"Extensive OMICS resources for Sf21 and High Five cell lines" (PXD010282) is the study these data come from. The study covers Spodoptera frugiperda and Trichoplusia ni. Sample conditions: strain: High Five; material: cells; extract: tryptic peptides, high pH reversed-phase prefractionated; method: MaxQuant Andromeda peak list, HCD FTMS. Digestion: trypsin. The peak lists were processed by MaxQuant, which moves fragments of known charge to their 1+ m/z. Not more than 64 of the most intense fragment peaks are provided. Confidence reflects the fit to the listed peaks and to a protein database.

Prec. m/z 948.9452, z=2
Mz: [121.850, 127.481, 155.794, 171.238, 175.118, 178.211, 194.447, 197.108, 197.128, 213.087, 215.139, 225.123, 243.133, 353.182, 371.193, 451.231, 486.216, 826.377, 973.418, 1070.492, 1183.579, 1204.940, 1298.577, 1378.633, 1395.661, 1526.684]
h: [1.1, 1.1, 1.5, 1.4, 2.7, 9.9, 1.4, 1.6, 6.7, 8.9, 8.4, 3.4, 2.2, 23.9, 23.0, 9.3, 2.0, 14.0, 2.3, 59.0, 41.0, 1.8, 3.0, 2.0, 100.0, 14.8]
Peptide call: ELQMPDLPFPYDFER (very high, 99%)
Modifications: none; Molecular formula: C88H125N19O26S; Matched intensity: 90%; Cleavages seen: 8 of 14; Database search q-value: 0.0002; Precursor neutral mass: 1895.876 Da
Labelled peaks:
175.118,y1
213.087,int(PD)
215.139,a2
225.123,b2-H2O
243.133,b2
353.182,b3-H2O
371.193,b3
451.231,y3
826.377,y6
1070.492,y8
1183.579,y9
1378.633,y11-NH3
1395.661,y11
1526.684,y12